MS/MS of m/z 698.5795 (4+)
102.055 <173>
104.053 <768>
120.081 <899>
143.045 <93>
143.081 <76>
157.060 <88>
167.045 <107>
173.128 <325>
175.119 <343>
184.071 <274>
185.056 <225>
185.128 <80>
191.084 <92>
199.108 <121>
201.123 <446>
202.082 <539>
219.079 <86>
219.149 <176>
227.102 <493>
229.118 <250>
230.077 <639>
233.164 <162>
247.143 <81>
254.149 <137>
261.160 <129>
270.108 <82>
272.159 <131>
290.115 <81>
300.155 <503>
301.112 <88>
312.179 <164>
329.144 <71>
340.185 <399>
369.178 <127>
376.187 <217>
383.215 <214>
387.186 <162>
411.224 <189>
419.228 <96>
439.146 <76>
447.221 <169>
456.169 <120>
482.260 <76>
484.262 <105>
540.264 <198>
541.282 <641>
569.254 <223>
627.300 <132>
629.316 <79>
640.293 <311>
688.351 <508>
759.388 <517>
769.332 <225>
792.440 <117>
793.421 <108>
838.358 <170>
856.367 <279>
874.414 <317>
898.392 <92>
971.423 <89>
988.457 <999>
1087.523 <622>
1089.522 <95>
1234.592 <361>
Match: NDPELAESMASLADLFVNDAFGTAHR
Posterior probability: 0.99
Could also be: none in contention
Molecular formula: C120H183N33O42S | Theoretical neutral mass: 2790.2919 Da | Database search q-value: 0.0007 | Measured neutral mass: 2790.289 Da | Order not shown by the fragments: N1-D2, P3-E4, M9-L15
Labelled peaks: y9 (988.457); imm F (120.081); imm M (104.053); y5 (541.282); b2 (230.077); y10 (1087.523); a2 (202.082); y7 (759.388); y6 (688.351); int(LAD) (300.155); int(PE) (227.102); int(SL) (201.123); int(PEL) (340.185); y11 (1234.592); y1 (175.119); int(SL-CO) (173.128); y8 (874.414); b6 (640.293); b8 (856.367); int(DL) (229.118); b7 (769.332); b5 (569.254); int(DLF) (376.187); y3 (383.215); int(PELAE) (540.264); int(PELA) (411.224); int(FV-CO) (219.149); imm E (102.055); b8-H2O (838.358); int(ADLF) (447.221); y2 (312.179); int(LF-CO) (233.164); int(SLAD) (387.186); int(ASL-H2O) (254.149); int(PELAES) (627.300); int(ASL) (272.159); int(LF) (261.160); int(PE-CO) (199.108); b4 (456.169); y4 (484.262); int(SM-CO) (191.084); y9-NH3 (971.423); int(NDA) (301.112); int(SM) (219.079); int(SMA) (290.115); int(FV) (247.143); int(LA) (185.128); b4-NH3 (439.146); int(VND) (329.144)

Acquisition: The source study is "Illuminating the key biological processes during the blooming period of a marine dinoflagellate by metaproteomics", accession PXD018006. Organism of origin: Prorocentrum donghaiense. Sample details: material: cells (field phytoplankton); setting: coastal sea, dinoflagellate bloom area; extract: tryptic peptides, high-pH reversed-phase fraction. Protease used: trypsin. Fragmentation: HCD; instrument: Q Exactive HF.